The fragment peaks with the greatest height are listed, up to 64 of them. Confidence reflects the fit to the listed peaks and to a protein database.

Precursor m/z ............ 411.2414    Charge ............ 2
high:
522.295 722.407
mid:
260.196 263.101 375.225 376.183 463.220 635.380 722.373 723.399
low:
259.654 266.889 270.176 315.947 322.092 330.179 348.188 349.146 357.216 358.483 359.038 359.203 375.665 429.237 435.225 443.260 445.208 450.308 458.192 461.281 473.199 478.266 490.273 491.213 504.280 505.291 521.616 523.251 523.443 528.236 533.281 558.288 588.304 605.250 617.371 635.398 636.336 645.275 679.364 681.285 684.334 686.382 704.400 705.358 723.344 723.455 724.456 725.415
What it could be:
* VSIFDLK (firm, 99%)
Mods: none
Molecular formula: C39H64N8O11
Theoretical neutral mass: 820.4695 Da
Explained intensity: 52%
Protein: tRNA pseudouridine synthase B (truB, P58063)
Location: 152-158
Annotated peaks:
y2	260.196
y3	375.225
y4	522.295
y5	635.380
y6	722.407
y3-18	357.216
y4-18	504.280
y5-18	617.371
y6-18	704.400
internal-FD	263.101
internal-SIFD	463.220

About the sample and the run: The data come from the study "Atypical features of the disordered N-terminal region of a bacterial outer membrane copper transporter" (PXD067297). Sample from Caulobacter vibrioides NA1000. Recorded for this sample: strain: NA1000; medium: PYE. Proteolytic enzyme: trypsin. Instrument: timsTOF Pro.